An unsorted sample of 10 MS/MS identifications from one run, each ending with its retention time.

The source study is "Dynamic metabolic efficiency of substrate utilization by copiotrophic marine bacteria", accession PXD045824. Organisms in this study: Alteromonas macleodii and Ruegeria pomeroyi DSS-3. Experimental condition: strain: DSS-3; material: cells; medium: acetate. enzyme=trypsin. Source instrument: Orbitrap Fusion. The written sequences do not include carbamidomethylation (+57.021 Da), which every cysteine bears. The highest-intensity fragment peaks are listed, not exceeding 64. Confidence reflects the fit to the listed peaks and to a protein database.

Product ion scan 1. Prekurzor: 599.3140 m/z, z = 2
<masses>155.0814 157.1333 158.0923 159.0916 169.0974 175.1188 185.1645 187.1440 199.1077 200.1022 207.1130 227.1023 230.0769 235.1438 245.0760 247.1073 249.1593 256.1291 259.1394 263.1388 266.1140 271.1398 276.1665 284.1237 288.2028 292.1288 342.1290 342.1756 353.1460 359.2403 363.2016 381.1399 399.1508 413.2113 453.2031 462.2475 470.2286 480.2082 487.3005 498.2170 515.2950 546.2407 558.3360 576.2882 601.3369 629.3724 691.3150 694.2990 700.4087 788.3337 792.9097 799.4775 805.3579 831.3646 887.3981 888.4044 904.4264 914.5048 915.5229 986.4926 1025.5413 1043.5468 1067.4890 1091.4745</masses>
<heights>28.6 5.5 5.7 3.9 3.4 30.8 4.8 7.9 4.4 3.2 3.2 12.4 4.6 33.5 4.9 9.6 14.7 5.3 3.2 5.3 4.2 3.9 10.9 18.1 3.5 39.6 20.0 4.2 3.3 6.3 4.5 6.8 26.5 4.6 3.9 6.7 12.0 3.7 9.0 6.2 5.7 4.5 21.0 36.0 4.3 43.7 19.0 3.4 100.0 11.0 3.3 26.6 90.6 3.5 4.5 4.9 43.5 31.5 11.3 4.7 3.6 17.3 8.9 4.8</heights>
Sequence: GPEDVAAAQALR
Reliability: 99%
Other possibilities: n/a
Peak labels: 155.08 = b2 | 158.09 = y1-NH3 | 175.12 = y1 | 199.11 = int. PE-CO | 200.10 = int. AQ | 227.10 = int. PE | 245.08 = int. ED | 256.13 = a3 | 266.11 = b3-H2O | 271.14 = int. AAQ | 284.12 = b3 | 288.20 = y2 | 342.13 = int. PED | 342.18 = int. AAAQ | 359.24 = y3 | 381.14 = b4-H2O | 399.15 = b4 | 480.21 = b5-H2O | 487.30 = y4 | 498.22 = b5 | 558.34 = y5 | 629.37 = y6 | 700.41 = y7 | 799.48 = y8 | 914.50 = y9 | 1025.54 = y10-H2O | 1043.55 = y10
Likely also present: GAYVNDNWTR, 2+, precursor 598.28. Ions: 276.17 = y2 | 292.13 = b3 | 462.25 = y3 | 576.29 = y4 | 691.32 = y5 | 805.36 = y6 | 904.43 = y7 | 1067.49 = y8
RT (min): 63.5

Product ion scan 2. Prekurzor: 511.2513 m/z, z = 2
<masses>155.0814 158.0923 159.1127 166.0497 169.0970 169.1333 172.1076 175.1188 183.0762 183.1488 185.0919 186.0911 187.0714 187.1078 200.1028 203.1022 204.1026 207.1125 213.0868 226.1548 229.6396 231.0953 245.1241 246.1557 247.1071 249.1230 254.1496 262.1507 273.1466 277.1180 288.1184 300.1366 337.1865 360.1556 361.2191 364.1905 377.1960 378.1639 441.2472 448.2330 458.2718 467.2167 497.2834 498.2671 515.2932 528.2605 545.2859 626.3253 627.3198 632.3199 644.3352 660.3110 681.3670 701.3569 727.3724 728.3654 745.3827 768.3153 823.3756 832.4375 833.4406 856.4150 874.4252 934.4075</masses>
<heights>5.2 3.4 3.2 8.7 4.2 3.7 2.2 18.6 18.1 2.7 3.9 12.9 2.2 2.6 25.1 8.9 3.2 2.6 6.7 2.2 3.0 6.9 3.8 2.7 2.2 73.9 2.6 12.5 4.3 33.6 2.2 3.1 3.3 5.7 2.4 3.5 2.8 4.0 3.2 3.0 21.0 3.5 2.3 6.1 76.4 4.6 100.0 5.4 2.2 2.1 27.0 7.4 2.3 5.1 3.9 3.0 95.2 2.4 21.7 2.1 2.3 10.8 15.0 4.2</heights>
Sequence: FETEGPVSR
Reliability: 99%
Other possibilities: n/a
Peak labels: 155.08 = int. GP | 158.09 = y1-NH3 | 159.11 = int. VS-CO | 169.10 = int. VS-H2O | 175.12 = y1 | 187.07 = int. EG | 187.11 = int. VS | 203.10 = int. ET-CO | 213.09 = int. ET-H2O | 229.64 = y4(2+) | 231.10 = int. ET | 245.12 = y2-NH3 | 249.12 = a2 | 254.15 = int. GPV | 262.15 = y2 | 277.12 = b2 | 288.12 = int. TEG | 360.16 = b3-H2O | 361.22 = y3 | 364.19 = y7-H2O(2+) | 378.16 = b3 | 441.25 = y4-NH3 | 458.27 = y4 | 497.28 = y5-H2O | 498.27 = y5-NH3 | 515.29 = y5 | 626.33 = y6-H2O | 644.34 = y6 | 727.37 = y7-H2O | 745.38 = y7 | 856.42 = y8-H2O | 874.43 = y8
Likely also present: AQYDPAMAR, 2+, precursor 511.74. Ions: 200.10 = b2 | 246.16 = y2 | 377.20 = y3 | 448.23 = y4 | 545.29 = y5 | 660.31 = y6 | 823.38 = y7
RT (min): 46.9

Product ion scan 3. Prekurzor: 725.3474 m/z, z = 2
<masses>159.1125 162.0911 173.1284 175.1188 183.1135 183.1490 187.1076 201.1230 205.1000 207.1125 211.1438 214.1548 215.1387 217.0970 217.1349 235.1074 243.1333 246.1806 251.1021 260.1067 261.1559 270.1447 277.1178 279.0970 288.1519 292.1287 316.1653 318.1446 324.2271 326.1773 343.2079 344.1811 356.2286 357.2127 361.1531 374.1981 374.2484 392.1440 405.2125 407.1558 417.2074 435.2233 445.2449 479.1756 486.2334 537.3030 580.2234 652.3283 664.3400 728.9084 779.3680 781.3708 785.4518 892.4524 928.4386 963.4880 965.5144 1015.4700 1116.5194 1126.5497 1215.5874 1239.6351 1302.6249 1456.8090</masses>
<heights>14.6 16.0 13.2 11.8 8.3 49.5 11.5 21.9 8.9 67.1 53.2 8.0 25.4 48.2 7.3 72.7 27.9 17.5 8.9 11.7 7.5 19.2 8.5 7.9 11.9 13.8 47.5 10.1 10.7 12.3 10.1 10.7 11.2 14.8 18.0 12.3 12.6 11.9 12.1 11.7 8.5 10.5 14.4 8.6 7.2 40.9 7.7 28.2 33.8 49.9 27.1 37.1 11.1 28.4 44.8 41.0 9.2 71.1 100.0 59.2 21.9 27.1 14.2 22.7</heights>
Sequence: FSVTSFEDYQVK
Reliability: 99%
Other possibilities: n/a
Peak labels: 159.11 = int. SV-CO | 173.13 = int. VT-CO | 183.11 = int. VT-H2O | 187.11 = int. SV | 201.12 = int. VT | 207.11 = a2 | 217.10 = b2-H2O | 235.11 = b2 | 246.18 = y2 | 251.10 = int. DY-CO | 277.12 = int. FE | 279.10 = int. DY | 292.13 = int. YQ | 316.17 = b3-H2O | 356.23 = y3-H2O | 357.21 = y3-NH3 | 392.14 = int. FED | 407.16 = int. DYQ | 435.22 = b4 | 479.18 = int. SFED | 537.30 = y4 | 652.33 = y5 | 781.37 = y6 | 928.44 = y7 | 1015.47 = y8 | 1116.52 = y9 | 1215.59 = y10 | 1302.62 = y11
RT (min): 98.8

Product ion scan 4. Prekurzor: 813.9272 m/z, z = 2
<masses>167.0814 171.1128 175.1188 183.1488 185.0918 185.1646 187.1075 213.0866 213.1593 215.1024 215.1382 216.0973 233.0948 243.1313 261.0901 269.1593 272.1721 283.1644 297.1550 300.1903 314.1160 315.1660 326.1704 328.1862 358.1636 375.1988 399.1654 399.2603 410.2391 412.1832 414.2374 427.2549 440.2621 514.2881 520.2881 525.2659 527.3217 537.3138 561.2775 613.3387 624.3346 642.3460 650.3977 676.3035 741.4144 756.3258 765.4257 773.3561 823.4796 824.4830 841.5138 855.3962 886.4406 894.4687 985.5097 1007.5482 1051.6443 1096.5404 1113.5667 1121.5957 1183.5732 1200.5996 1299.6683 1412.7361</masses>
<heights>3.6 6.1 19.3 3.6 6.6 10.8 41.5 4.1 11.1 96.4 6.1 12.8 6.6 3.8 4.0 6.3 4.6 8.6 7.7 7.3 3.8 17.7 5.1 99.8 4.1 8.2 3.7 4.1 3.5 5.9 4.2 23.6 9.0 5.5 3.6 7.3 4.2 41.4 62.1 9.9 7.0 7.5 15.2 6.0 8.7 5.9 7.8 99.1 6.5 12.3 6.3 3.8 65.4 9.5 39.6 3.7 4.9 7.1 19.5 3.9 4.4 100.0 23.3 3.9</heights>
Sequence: DVLVSQVLPDWAER
Reliability: 99%
Other possibilities: n/a
Peak labels: 175.12 = y1 | 185.09 = int. PD-CO | 185.16 = int. VL-CO | 187.11 = a2 | 213.09 = int. PD | 213.16 = int. VL | 215.10 = b2 | 216.10 = int. SQ | 297.16 = int. VSQ-H2O | 300.19 = a3 | 315.17 = int. VSQ | 326.17 = int. LPD | 328.19 = b3 | 375.20 = y3 | 399.17 = int. PDW | 399.26 = a4 | 414.24 = int. VSQV | 427.25 = b4 | 514.29 = b5 | 561.28 = y4 | 624.33 = b6-H2O | 642.35 = b6 | 676.30 = y5 | 741.41 = b7 | 756.33 = y6-NH3 | 773.36 = y6 | 886.44 = y7 | 985.51 = y8 | 1096.54 = y9-NH3 | 1113.57 = y9 | 1183.57 = y10-NH3 | 1200.60 = y10 | 1299.67 = y11
Likely also present: EMAADNKILGQFNLEDIPPAPR, 3+, precursor 813.75. Ions: 261.09 = b2 | 272.17 = y2 | 440.26 = y4 | 537.31 = y5 | 650.40 = y6 | 765.43 = y7 | 894.47 = y8 | 1007.55 = y9 | 1121.60 = y10
RT (min): 114.6

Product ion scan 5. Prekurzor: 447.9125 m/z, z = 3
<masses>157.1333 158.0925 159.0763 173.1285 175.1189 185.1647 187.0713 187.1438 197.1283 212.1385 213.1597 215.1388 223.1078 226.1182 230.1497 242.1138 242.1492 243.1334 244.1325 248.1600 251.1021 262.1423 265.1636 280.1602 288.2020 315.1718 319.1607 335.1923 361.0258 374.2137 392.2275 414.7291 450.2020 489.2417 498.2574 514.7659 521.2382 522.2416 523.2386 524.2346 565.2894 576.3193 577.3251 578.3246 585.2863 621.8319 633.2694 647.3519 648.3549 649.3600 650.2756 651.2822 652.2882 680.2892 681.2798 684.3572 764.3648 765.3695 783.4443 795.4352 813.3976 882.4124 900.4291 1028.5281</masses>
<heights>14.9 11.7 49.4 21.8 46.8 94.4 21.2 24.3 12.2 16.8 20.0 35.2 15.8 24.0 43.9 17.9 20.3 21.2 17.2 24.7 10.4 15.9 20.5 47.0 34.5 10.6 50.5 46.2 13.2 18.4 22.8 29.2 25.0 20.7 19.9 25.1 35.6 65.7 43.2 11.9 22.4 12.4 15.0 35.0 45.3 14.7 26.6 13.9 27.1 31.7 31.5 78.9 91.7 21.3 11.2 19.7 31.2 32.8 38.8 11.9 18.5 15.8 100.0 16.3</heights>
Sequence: VLTKSEVSYSTK
Reliability: 99%
Other possibilities: n/a
Peak labels: 185.16 = a2 | 213.16 = b2 | 230.15 = y2-H2O | 248.16 = y2 | 335.19 = y3 | 498.26 = y4 | 514.77 = y9(2+) | 565.29 = y10(2+) | 585.29 = y5 | 621.83 = y11(2+) | 684.36 = y6 | 813.40 = y7 | 882.41 = y8-H2O | 900.43 = y8 | 1028.53 = y9
RT (min): 43.2

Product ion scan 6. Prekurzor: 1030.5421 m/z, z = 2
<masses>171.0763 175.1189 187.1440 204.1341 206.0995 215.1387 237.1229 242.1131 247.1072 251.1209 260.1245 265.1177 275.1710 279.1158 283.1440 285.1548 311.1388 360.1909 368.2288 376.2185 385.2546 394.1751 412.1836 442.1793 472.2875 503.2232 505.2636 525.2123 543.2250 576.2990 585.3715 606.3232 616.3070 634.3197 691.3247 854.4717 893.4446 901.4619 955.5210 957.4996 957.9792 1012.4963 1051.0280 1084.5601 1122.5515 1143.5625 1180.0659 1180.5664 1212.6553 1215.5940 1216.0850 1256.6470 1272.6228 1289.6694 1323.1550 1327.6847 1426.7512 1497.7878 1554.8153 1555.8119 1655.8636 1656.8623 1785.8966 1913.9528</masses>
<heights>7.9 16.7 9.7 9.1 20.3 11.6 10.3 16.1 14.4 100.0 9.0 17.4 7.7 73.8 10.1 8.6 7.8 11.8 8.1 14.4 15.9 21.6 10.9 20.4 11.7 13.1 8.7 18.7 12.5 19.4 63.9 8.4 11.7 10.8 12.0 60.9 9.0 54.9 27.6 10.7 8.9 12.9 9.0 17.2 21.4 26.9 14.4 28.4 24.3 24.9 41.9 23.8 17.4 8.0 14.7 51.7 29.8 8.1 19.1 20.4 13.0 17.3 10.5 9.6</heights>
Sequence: TSAFGGIVALNQPLDAETAGK
Reliability: 90%
Other possibilities: n/a
Peak labels: 171.08 = b2-H2O | 204.13 = y2 | 242.11 = b3-H2O | 260.12 = b3 | 275.17 = y3 | 376.22 = y4 | 503.22 = b6-H2O | 505.26 = y5 | 576.30 = y6 | 606.32 = a7 | 616.31 = b7-H2O | 634.32 = b7 | 691.32 = y7 | 901.46 = y9 | 1012.50 = y10-NH3 | 1143.56 = y11 | 1327.68 = y13 | 1426.75 = y14 | 1555.81 = b16 | 1785.90 = b18 | 1913.95 = b20
Likely also present: MFYTLADGSSVEETGGLDKETPGDLSPIR, 3+, precursor 1029.16. Ions: 175.12 = y1 | 279.12 = b2 | 385.25 = y3 | 442.18 = b3 | 472.29 = y4 | 543.23 = b4 | 585.37 = y5 | 854.47 = y8 | 955.52 = y9 | 1084.56 = y10 | 1212.66 = y11 | 1497.79 = y14 | 1554.82 = y15 | 1655.86 = y16
RT (min): 106.6

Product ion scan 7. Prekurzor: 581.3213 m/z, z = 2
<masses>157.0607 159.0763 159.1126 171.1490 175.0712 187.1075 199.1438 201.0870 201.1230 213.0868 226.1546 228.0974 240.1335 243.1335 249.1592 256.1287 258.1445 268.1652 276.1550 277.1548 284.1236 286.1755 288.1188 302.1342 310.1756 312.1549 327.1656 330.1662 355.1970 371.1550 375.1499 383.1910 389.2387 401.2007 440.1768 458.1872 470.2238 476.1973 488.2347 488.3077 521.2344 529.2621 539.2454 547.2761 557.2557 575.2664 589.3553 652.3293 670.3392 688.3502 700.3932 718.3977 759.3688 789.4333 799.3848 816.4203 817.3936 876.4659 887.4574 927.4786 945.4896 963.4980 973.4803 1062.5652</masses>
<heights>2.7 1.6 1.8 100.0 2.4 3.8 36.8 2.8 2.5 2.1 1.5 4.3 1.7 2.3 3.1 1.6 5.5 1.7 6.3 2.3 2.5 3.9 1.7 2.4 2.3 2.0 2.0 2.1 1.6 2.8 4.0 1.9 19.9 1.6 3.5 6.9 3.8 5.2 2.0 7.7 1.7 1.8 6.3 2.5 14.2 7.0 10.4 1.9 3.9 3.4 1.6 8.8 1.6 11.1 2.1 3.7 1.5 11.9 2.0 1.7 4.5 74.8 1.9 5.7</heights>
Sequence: VVSSAETVLEK
Reliability: 99%
Other possibilities: n/a
Peak labels: 157.06 = int. SS-H2O | 159.08 = int. SA | 159.11 = int. VS-CO | 171.15 = a2 | 175.07 = int. SS | 187.11 = int. VS | 199.14 = b2 | 201.09 = int. AE | 201.12 = int. TV | 243.13 = int. LE | 258.14 = y2-H2O | 268.17 = b3-H2O | 276.16 = y2 | 284.12 = int. AET-H2O | 286.18 = b3 | 288.12 = int. SAE | 302.13 = int. AET | 312.15 = int. ETV-H2O | 330.17 = int. ETV | 355.20 = b4-H2O | 375.15 = int. SSAE | 389.24 = y3 | 401.20 = int. AETV | 488.31 = y4 | 589.36 = y5 | 700.39 = y6-H2O | 718.40 = y6 | 789.43 = y7 | 876.47 = y8 | 945.49 = y9-H2O | 963.50 = y9 | 1062.57 = y10
RT (min): 58.9

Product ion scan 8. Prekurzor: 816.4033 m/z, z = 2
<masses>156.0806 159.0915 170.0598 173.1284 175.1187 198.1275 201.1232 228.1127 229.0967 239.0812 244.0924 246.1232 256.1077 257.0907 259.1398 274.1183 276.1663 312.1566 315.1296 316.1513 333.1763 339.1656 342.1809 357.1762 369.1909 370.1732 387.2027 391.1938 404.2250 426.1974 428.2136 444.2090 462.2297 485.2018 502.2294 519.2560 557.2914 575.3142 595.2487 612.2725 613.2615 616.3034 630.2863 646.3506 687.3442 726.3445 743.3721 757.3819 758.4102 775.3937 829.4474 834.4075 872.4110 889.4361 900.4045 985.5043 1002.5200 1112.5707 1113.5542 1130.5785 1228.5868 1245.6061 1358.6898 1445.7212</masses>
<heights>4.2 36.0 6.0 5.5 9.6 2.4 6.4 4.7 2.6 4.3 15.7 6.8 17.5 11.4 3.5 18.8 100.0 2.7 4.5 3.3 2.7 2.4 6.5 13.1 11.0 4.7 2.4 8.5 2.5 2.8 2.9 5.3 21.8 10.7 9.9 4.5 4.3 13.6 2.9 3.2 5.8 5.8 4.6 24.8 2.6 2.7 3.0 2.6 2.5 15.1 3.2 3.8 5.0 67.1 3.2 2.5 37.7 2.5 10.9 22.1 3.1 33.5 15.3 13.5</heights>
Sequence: WSLDQINEAIADTR
Reliability: 99%
Other possibilities: n/a
Peak labels: 159.09 = W immonium | 173.13 = int. SL-CO | 175.12 = y1 | 201.12 = int. SL | 244.09 = int. DQ | 246.12 = a2 | 256.11 = b2-H2O | 259.14 = y2-NH3 | 274.12 = b2 | 276.17 = y2 | 315.13 = int. NEA | 316.15 = int. SLD | 357.18 = int. LDQ | 369.19 = b3-H2O | 387.20 = b3 | 391.19 = y3 | 428.21 = int. INEA | 444.21 = int. SLDQ | 462.23 = y4 | 502.23 = b4 | 575.31 = y5 | 612.27 = b5-H2O | 613.26 = b5-NH3 | 630.29 = b5 | 646.35 = y6 | 726.34 = b6-NH3 | 743.37 = b6 | 757.38 = y7-H2O | 775.39 = y7 | 872.41 = y8-NH3 | 889.44 = y8 | 1002.52 = y9 | 1112.57 = y10-H2O | 1113.55 = y10-NH3 | 1130.58 = y10 | 1228.59 = y11-NH3 | 1245.61 = y11 | 1358.69 = y12 | 1445.72 = y13
RT (min): 116.2

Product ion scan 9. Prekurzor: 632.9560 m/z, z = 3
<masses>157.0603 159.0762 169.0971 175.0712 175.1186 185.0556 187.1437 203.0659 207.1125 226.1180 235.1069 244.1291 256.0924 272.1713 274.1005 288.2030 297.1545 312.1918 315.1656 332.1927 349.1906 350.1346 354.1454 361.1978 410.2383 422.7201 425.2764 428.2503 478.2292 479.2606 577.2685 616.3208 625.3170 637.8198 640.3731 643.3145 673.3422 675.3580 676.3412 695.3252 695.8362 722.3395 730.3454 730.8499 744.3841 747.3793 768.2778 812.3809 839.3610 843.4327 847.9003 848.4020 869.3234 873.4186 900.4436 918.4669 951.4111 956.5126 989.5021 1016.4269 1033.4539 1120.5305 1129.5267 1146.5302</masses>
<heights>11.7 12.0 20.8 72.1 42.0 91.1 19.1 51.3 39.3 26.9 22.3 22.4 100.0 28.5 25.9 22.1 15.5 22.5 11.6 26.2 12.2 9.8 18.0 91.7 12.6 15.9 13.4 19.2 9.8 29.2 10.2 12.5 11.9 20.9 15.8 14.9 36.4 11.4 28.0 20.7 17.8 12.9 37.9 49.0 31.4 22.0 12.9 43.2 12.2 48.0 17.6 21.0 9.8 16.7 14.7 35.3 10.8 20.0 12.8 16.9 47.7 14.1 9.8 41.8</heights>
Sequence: DSAYADKLCEAGHFGQK
Reliability: 99%
Other possibilities: n/a
Peak labels: 159.08 = int. SA | 175.07 = a2 | 185.06 = b2-H2O | 203.07 = b2 | 207.11 = int. AY-CO | 235.11 = int. AY | 244.13 = int. DK | 256.09 = b3-H2O | 274.10 = b3 | 315.17 = y3-NH3 | 332.19 = y3 | 350.13 = int. YAD | 428.25 = int. ADKL | 478.23 = int. YADK | 479.26 = y4 | 616.32 = y5 | 637.82 = y11(2+) | 673.34 = y6 | 695.33 = y12(2+) | 722.34 = y13-NH3(2+) | 730.85 = y13(2+) | 744.38 = y7 | 812.38 = y14(2+) | 847.90 = y15(2+) | 848.40 = y15(2+) iso1 | 873.42 = y8 | 1016.43 = y9-NH3 | 1033.45 = y9 | 1146.53 = y10
RT (min): 70.3

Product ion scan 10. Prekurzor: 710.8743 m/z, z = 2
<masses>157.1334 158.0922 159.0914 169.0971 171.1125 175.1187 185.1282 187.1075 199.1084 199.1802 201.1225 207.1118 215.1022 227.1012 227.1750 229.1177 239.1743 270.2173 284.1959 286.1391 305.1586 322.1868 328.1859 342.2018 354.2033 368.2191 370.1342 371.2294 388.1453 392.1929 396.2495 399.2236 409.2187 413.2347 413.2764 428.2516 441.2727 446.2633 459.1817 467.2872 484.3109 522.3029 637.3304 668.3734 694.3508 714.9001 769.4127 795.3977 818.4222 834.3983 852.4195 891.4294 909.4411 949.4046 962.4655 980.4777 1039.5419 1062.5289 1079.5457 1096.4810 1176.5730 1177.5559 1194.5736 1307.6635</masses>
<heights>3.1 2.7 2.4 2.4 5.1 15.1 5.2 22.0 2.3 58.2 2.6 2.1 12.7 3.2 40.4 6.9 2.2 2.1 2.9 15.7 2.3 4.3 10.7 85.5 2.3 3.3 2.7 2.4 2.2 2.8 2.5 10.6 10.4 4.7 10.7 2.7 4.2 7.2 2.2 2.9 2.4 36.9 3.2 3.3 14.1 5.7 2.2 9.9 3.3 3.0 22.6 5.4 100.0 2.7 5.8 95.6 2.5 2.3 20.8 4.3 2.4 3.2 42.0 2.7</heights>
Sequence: LLDVAGGTGDISFR
Reliability: 99%
Other possibilities: n/a
Peak labels: 158.09 = y1-NH3 | 171.11 = int. VA | 175.12 = y1 | 187.11 = int. DV-CO | 199.18 = a2 | 201.12 = int. IS | 215.10 = int. DV | 227.18 = b2 | 229.12 = int. LD | 286.14 = int. DVA | 305.16 = y2-NH3 | 322.19 = y2 | 328.19 = int. LDV | 342.20 = b3 | 392.19 = y3-NH3 | 399.22 = int. LDVA | 409.22 = y3 | 413.28 = a4 | 441.27 = b4 | 522.30 = y4 | 637.33 = y5 | 694.35 = y6 | 795.40 = y7 | 852.42 = y8 | 891.43 = y9-H2O | 909.44 = y9 | 962.47 = y10-H2O | 980.48 = y10 | 1062.53 = y11-NH3 | 1079.55 = y11 | 1176.57 = y12-H2O | 1177.56 = y12-NH3 | 1194.57 = y12 | 1307.66 = y13
RT (min): 95.6